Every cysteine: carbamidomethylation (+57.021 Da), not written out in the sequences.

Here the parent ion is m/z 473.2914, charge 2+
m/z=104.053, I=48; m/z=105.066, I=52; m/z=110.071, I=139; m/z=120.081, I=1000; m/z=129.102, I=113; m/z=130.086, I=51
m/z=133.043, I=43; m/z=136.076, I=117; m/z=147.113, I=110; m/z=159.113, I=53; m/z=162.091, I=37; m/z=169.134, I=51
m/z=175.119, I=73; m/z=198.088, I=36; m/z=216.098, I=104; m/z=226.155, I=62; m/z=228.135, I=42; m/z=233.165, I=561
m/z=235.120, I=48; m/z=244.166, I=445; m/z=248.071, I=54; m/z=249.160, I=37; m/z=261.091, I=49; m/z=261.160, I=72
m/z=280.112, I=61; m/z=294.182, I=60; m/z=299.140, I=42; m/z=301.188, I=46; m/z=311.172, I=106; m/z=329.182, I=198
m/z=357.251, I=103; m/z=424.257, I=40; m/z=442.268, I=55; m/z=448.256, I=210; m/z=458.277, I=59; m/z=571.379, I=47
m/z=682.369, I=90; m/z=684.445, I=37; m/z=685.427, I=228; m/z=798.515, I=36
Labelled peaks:
147.11 → y1+ +K
244.17 → y2+ +P
357.25 → y3+ +L
571.38 → y5+ +TI
685.43 → y6+ +N
798.52 → y7+ +I
261.16 → b2+ +FI
129.10 → y1-H2O+
130.09 → y1-NH3+
226.16 → y2-H2O+
233.17 → a2+
198.09 → internal NT-H2O
216.10 → internal NT
228.14 → internal IN
311.17 → internal INT-H2O
329.18 → internal INT
442.27 → internal INTI
120.08 → imm. F
Hits:
#1 FINTILPK, very strong
Chemical formula: C46H76N10O11
Theoretical neutral mass: 944.5695 Da
Mass error: -1.3 ppm
Backbone bonds with an ion: 6 of 7
Protein: Presequence protease, mitochondrial (A0A8R2R3P3)
Position in protein: 219-226
Order not fixed by the main ion series: T4-I5

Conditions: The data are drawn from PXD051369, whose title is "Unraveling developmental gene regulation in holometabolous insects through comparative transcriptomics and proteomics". Source organism: Bombyx mori. Digestion was done with trypsin. Tandem mass spectra were obtained on Orbitrap Exploris 480 by means of HCD fragmentation.